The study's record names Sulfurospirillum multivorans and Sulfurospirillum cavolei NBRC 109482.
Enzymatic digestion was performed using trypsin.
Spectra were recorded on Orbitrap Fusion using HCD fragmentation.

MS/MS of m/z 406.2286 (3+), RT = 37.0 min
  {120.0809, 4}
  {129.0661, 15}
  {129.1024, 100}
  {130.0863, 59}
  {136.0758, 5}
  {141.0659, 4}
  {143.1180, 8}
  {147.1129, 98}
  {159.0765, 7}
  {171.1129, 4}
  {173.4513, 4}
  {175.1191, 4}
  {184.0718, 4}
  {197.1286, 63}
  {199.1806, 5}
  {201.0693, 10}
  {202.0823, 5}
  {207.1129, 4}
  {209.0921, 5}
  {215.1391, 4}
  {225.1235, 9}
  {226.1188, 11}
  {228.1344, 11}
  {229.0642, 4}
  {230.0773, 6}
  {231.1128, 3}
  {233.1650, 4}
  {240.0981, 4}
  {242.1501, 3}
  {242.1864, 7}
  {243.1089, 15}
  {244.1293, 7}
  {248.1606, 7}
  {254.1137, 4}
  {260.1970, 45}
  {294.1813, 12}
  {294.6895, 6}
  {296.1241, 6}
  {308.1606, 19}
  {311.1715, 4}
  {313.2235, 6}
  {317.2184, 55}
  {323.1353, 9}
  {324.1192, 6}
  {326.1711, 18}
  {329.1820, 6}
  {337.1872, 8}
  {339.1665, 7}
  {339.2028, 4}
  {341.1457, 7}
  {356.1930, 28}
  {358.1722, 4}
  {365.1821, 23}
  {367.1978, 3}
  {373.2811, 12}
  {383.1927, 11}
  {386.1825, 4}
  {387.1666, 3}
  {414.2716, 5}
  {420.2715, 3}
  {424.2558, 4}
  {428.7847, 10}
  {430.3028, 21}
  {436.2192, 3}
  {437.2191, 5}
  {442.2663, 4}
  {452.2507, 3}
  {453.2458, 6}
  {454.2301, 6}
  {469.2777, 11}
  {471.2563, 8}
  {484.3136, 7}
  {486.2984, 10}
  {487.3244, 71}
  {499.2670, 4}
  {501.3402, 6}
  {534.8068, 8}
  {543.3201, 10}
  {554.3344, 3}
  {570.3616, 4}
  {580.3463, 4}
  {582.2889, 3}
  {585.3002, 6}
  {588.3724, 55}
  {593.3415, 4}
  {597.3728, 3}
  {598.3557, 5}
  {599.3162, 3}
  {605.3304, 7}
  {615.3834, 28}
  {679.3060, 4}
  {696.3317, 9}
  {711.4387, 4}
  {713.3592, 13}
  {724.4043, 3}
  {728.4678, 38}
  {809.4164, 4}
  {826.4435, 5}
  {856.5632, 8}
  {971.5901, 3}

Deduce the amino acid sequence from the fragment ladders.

The 3+ precursor at m/z 406.2286 corresponds to a neutral mass of 1215.664 Da.

y series read C-terminus first; origin at water plus a proton (19.018):
y1 147.1129: +128.0951 = K
y2 260.1970: +113.0841 = L/I
y3 373.2811: +113.0841 = L/I
y4 501.3402: +128.0591 = Q
y5 615.3834: +114.0432 = N
y6 728.4678: +113.0844 = L/I
y7 856.5632: +128.0954 = K
y8 971.5901: +115.0269 = D
From the last y ion to the whole peptide (MH+): 245.08 = a gap that fits M + N (order open)

From these steps alone: (245.08 Da)DKLNQLLK. Leu and Ile weigh the same, so both are written L.

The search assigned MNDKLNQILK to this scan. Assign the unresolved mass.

Gap 245.08 -> MN (245.083)
The whole peptide comes to 1215.665 Da, against 1215.664 measured.

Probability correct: 99%
What each peak is: y1-H2O (129.1024) | y1 (147.1129) | y1-NH3 (130.0863) | y2 (260.1970) | y6 (728.4678) | y5 (615.3834) | internal LNQ (356.1930) | y3 (373.2811) | internal LNQI (469.2777) | y9++ (543.3201) | y7++ (428.7847) | y8++ (486.2984) | y7 (856.5632) | y9-NH3++ (534.8068) | internal NDKL (471.2563) | y2-H2O (242.1864) | y4-NH3 (484.3136) | y4 (501.3402) | y5-NH3 (598.3557) | y6-NH3 (711.4387) | b2-NH3 (229.0642) | internal NDK (358.1722) | y7-NH3++ (420.2715) | y8 (971.5901)